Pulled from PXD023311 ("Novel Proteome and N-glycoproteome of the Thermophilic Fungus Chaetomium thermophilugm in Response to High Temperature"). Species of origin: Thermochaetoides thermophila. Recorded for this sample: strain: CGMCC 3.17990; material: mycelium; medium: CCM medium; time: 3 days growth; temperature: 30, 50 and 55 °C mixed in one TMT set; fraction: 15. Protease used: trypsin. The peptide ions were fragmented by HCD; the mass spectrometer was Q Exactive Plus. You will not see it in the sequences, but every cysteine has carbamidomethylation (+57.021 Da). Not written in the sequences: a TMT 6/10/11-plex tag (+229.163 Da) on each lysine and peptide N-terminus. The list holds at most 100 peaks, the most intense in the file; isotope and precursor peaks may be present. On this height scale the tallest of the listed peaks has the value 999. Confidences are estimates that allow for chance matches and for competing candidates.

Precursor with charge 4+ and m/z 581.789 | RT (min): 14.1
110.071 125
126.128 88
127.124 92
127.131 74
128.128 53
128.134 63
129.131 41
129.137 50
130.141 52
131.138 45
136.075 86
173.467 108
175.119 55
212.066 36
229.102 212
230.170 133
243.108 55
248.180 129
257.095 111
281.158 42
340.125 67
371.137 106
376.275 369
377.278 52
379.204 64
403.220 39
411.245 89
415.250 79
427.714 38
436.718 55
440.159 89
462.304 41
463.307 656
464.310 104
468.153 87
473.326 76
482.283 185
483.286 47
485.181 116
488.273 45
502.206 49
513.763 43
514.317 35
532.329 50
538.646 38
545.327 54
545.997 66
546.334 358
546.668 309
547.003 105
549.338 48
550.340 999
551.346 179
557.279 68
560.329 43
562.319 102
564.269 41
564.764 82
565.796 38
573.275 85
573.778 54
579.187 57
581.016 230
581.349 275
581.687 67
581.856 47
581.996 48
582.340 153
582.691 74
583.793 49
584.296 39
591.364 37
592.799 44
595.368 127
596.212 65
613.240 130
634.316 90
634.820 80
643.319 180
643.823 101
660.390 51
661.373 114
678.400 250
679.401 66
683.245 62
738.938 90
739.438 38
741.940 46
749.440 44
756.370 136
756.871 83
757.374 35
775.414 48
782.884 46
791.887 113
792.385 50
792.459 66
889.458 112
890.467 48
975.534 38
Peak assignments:
- y6-CH4SO, 678.400
- y4, 482.283
- b10++, 643.319
- b12++, 756.370
- cleaved tag, 230.170
- y5, 595.368
- immonium H, 110.071
- b13++, 791.887
- b6, 889.458
- b3, 562.319
- b10++ iso1, 643.823
- tag reporter, 127.124
- b10-H2O++, 634.316
- y3, 411.245
- tag reporter, 126.128
- b12++ iso1, 756.871
- b10-H2O++ iso1, 634.820
- b2, 415.250
- tag reporter, 127.131
- b8++, 557.279
- y6-CH4SO iso1, 679.401
- tag reporter, 128.134
- y1, 175.119
- tag reporter, 128.128
- tag reporter, 130.141
- b13++ iso1, 792.385
- tag reporter, 129.137
- b9-H2O++, 583.793
- b6 iso1, 890.467
- y4 iso1, 483.286
- y14++, 782.884
- tag reporter, 131.138
- y7-CH4SO, 749.440
- b9++, 592.799
- b7++, 513.763
- tag reporter, 129.131
- b9-H2O++ iso1, 584.296
- y9-CH4SO, 975.534
- precursor-CH4SO++++, 565.796
- b12++ iso2, 757.374
Hits:
- NAFPTEHSATPEAM[+15.9949]IAHVR, high
Mods: oxidation on M14
Calculated mass: 2323.1582 Da
Intensity explained: 31%
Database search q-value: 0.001
From protein: Enolase-phosphatase E1 (UTR4, G0S509)
Residues: 53-71
Taxon: Chaetomium thermophilum
Measured neutral mass: 2323.127 Da
Order not fixed by the main ion series: N1-A2, P4-T5, P11-E12, H17-V18